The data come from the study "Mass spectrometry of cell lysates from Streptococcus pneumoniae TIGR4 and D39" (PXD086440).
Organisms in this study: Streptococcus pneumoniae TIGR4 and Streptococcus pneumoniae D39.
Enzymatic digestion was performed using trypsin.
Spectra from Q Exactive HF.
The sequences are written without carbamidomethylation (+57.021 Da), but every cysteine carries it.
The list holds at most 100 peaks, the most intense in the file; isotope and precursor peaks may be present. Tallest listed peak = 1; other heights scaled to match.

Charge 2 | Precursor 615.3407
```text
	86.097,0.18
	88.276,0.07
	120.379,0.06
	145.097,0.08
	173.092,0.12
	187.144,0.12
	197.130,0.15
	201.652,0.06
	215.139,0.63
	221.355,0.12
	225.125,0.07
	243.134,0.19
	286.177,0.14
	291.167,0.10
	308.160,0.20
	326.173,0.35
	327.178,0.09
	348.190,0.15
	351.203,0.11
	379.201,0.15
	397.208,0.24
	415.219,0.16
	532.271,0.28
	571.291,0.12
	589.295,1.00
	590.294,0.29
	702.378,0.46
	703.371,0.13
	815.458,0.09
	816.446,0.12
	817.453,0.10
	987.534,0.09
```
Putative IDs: {"EITALIGPSGSGK": "very high"}
PTMs: none
Monoisotopic mass: 1228.6663 Da
Precursor mass error: +0.4 ppm
Matched intensity: 78%
Bond coverage: 7 of 12
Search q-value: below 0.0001
From protein: Phosphate import ATP-binding protein PstB 1 (pstB1, P63373)
Protein positions: 32-44
Observed mass: 1228.667 Da
Order not fixed by the main ion series: E1-I2, T3-A4, P8-S9, S11-K13
Peaks accounted for:
86.097 → Imm-L/I
145.097 → int. TA-CO
173.092 → int. TA
215.139 → a2
225.125 → b2-H2O
243.134 → b2
286.177 → int. ITA
291.167 → y3
326.173 → b3-H2O
327.178 → b3-H2O+i
348.190 → y4
397.208 → b4-H2O
415.219 → b4
532.271 → y6
571.291 → y7-H2O
589.295 → y7
590.294 → y7+i
702.378 → y8
815.458 → y9
987.534 → y11